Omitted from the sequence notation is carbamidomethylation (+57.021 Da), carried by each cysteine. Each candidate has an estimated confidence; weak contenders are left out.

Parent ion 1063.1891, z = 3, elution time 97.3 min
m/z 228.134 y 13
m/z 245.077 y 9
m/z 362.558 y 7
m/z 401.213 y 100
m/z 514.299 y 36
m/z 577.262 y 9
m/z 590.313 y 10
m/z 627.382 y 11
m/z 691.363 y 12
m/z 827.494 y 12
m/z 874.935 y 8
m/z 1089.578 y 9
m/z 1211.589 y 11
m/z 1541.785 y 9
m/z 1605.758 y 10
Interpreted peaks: 401.213 = y3 | 514.299 = y4 | 627.382 = y5 | 827.494 = y7 | 1089.578 = y9 | 1211.589 = b12-H2O | 245.077 = int(DE)
First choice: DLSDEDLASLAVSGPIEQEEFDSLLLPER
Confidence: 60%
Precursor neutral mass: 3186.545 Da

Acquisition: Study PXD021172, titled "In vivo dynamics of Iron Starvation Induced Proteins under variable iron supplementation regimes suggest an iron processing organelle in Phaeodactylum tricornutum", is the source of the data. The analysed material came from Phaeodactylum tricornutum. Experimental condition: material: cells. Proteins were digested with trypsin. Mass spectrometer: Q Exactive Plus.